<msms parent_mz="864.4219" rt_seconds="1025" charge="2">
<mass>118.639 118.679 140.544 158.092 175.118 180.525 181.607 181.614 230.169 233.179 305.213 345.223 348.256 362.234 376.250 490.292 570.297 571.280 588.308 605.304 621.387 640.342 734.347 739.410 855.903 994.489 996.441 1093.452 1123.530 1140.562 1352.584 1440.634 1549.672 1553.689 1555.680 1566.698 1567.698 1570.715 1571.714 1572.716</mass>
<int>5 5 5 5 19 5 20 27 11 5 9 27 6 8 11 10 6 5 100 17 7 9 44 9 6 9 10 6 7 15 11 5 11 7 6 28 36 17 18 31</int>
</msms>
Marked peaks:
y6 734.347
y3 345.223
y1 175.118
y5 605.304
b1 376.250
y11 1352.584
b2 490.292
y8 996.441
cleaved tag 305.213
b6 994.489
b7 1123.530
a1 348.256
parent-NH3^2 855.903
y9-NH3 1093.452
b10 1440.634
y1-NH3 158.092
Rank 1: [+304.2071]-ANQNFDEMEGIR (confidence 0.99)
PTMs: a TMTpro tag on the N-terminus
Monoisotopic mass: 1726.8269 Da
Share of listed intensity explained: 34%
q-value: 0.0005
Precursor neutral mass: 1726.829 Da
Order not fixed by the main ion series: Q3-N4, F5-D6, M8-E9
Probably co-isolated: [+304.2071]-GFMVQTGDPTGTGR/2 at m/z 864.43, with y6 588.308, b3 640.342, b4 739.410, b8 1140.562

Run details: The biological material was derived from Homo sapiens. Experimental condition: material: Merkel cell carcinoma cells. Enzyme used for proteolysis: trypsin. Instrument: Orbitrap Eclipse; fragmentation: HCD.